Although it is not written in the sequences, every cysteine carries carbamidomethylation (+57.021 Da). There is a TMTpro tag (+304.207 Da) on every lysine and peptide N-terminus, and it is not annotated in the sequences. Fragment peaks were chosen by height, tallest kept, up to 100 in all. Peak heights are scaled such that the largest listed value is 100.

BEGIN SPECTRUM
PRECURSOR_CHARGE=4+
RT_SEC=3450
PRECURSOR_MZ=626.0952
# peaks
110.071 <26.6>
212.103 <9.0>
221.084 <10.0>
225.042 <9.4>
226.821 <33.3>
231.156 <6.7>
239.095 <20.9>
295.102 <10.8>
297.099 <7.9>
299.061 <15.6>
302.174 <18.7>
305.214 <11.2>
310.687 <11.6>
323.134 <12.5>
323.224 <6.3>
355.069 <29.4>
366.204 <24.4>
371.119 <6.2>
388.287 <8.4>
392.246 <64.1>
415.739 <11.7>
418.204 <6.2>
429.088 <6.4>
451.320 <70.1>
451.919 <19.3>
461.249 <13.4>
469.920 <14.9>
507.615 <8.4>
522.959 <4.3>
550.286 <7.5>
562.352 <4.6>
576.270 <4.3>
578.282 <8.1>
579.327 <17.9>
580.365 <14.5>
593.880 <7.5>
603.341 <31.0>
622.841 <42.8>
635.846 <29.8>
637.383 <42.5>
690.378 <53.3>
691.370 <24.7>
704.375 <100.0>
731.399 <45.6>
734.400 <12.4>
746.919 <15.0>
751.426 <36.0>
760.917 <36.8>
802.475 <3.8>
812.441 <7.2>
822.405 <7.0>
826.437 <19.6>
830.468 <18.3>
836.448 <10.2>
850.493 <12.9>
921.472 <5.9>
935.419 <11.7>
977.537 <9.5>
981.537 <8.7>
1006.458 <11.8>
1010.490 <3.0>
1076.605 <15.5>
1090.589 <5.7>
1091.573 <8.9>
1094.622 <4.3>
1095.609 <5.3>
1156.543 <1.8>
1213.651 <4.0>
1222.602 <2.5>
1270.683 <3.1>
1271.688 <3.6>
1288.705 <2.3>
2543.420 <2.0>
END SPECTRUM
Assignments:
y1 +K: 451.32
y2 +E: 580.37
y3 +G: 637.38
y4 +N: 751.43
y5 +V: 850.49
y6 +M: 981.54
y7 +L: 1094.62
y9 +GH: 1288.71
y12(2+) +FVH: 836.45
b1 +S: 392.25
b3 +PN: 603.34
b4 +Q: 731.40
b5 +V: 830.47
b6 +F: 977.54
b7 +V: 1076.61
b9 +HG: 1270.68
b9(2+): 635.85
b10(2+) +H: 704.38
b10(3+): 469.92
b11(2+) +L: 760.92
b11(3+): 507.62
b12(2+) +M: 826.44
y2-H2O: 562.35
y4-NH3: 734.40
a5: 802.48
internal PN: 212.10
imm H: 110.07
tag ion: 305.21
b9 isotope: 1271.69
Rank 1: SPNQVFVHGHLMVNGEK, 0.99
Mods: only the fixed ones
Error: +0.4 ppm
Explained intensity: 55%
Bonds covered: 15 of 16
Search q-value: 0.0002
From protein: Methionine--tRNA ligase (metG, Q6MMA3)
Residues: 313-329
Measured neutral mass: 2500.352 Da
Residues the ladder does not order: P2-N3

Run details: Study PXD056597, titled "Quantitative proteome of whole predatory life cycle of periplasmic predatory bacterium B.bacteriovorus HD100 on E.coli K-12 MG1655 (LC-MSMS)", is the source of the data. The biological source of the sample is Bdellovibrio bacteriovorus HD100. The sample: strain: HD100 and K-12 MG1655; material: cell pellet; genotype: wild type; medium: Ca/HEPES buffer. Proteins were cut into peptides with trypsin. For these measurements the instrument was Orbitrap Fusion Lumos.